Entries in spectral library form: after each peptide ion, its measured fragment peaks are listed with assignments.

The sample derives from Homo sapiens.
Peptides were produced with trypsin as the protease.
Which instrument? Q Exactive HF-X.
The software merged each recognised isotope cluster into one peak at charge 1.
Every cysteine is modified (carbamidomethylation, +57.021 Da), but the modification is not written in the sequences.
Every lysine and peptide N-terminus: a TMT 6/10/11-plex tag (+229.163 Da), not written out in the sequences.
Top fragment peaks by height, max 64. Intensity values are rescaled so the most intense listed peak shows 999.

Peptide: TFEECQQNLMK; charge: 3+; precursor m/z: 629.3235
101.0711 <224> (imm. Q)
102.0552 <188> (imm. E)
110.0715 <52>
116.0166 <86>
133.0433 <406> (imm. C(cam))
136.0760 <108>
144.0118 <32>
146.0927 <33>
173.1500 <43>
175.1195 <33>
176.1600 <35>
178.0649 <85>
181.0612 <72>
198.0878 <45>
199.0720 <31>
200.1399 <70> (internal-NL-CO)
214.1135 <87>
223.1080 <30>
225.0988 <39>
226.0829 <86>
228.1348 <44> (internal-NL)
230.1709 <533> (cleaved tag)
239.1145 <50>
240.0986 <100>
241.0823 <44>
243.1094 <48> (internal-QN)
244.0759 <48>
248.1815 <38>
272.0707 <87>
289.0984 <168> (internal-CQ)
292.0939 <36>
303.2240 <44> (a1)
309.1199 <29>
331.2188 <260> (b1)
337.1152 <81>
354.1418 <38>
376.2767 <887> (y1)
400.1294 <37>
450.2924 <67> (a2)
478.2874 <440> (b2)
507.3173 <999> (y2)
517.3026 <36>
579.3362 <186> (a3)
607.3307 <903> (b3)
620.4021 <294> (y3)
708.3792 <243> (a4)
717.4183 <61> (y4-NH3)
718.3645 <65> (b4-H2O)
734.4453 <215> (y4)
736.3735 <849> (b4)
753.4000 <36>
805.3965 <116>
845.4772 <71> (y5-NH3)
850.3989 <30>
862.5046 <41> (y5)
868.4093 <205> (a5)
896.4044 <251> (b5)
913.4329 <35>
914.4337 <50>
996.4716 <35> (a6)
997.4688 <51>
1024.4624 <99> (b6)
1049.6055 <33>
1887.1060 <33>
P(correct): 0.99

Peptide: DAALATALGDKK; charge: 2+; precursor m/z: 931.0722
102.0551 <37>
120.0809 <34>
146.0636 <18>
155.1262 <25>
156.1234 <21>
158.1363 <20>
167.0818 <21>
173.1499 <29>
174.0586 <32>
175.1193 <27>
176.1599 <23>
188.1600 <17>
195.0768 <26>
199.1080 <32>
203.1029 <18>
212.1033 <25>
213.0873 <43>
227.1030 <53>
230.1707 <300> (cleaved tag)
231.0980 <23>
248.1812 <17>
273.2130 <23>
342.1302 <19>
345.1977 <157> (b1)
356.1456 <39>
376.2763 <63> (y1)
386.1388 <22>
388.2400 <51> (a2)
416.2349 <127> (b2)
439.1835 <17>
459.2772 <44> (a3)
487.2722 <251> (b3)
572.3616 <38> (a4)
576.4075 <29>
579.4166 <17>
600.3565 <196> (b4)
671.3940 <126> (b5)
733.5352 <355> (y2)
754.4312 <24> (b6-H2O)
772.4424 <72> (b6)
825.4686 <36> (b7-H2O)
843.4793 <57> (b7)
848.5624 <24> (y3)
905.5840 <121> (y4)
956.5635 <44> (b8)
1018.6686 <80> (y5)
1089.7064 <83> (y6)
1128.6124 <90> (b10)
1173.6963 <42>
1190.7533 <114> (y7)
1261.7902 <120> (y8)
1374.8748 <67> (y9)
1445.9111 <45> (y10)
1485.8722 <36> (b11)
1503.8817 <34>
1516.9491 <101> (y11)
1631.9764 <39>
1685.9937 <25>
1689.0037 <19>
1703.0099 <104>
1705.0168 <271>
1817.1149 <22>
1843.1304 <68>
1861.1410 <999> (p)
P(correct): 0.99

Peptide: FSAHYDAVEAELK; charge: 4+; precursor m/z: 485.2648
102.0552 <209> (imm. E)
110.0715 <288> (imm. H)
120.0811 <33> (imm. F)
136.0762 <129> (imm. Y)
143.1182 <12>
155.0818 <18>
173.0927 <30> (internal-EA-CO)
173.1501 <14>
175.1196 <22>
183.0769 <12> (internal-EA-H2O)
197.1290 <53>
201.0876 <36> (internal-EA)
215.1394 <11>
230.1710 <197> (cleaved tag)
245.1841 <24> (y2++)
248.1815 <30>
279.0984 <33> (internal-YD)
331.5394 <18>
350.1357 <25> (internal-YDA)
359.2505 <13> (y1-NH3)
376.2769 <803> (y1)
377.2401 <13> (b1)
386.2608 <17>
404.2224 <12>
404.7243 <15>
416.1572 <10> (internal-HYD)
418.2202 <47> (b5++)
464.2725 <37> (b2)
475.7335 <666> (b6++)
489.3614 <389> (y2)
497.2545 <36>
507.3145 <39> (a3)
517.2978 <12> (b3-H2O)
535.3096 <296> (b3)
600.3943 <60> (y3-H2O)
618.4045 <59> (y3)
644.3741 <89> (a4)
672.3689 <543> (b4)
689.4426 <14> (y4)
755.4733 <10>
836.4352 <57>
932.4498 <16> (b6-H2O)
950.4608 <13> (b6)
951.4628 <999>
994.5069 <47>
1021.4972 <866> (b7)
1074.5607 <49>
1076.6559 <13>
1092.5707 <90>
1121.5698 <115>
1250.6121 <92>
P(correct): 0.99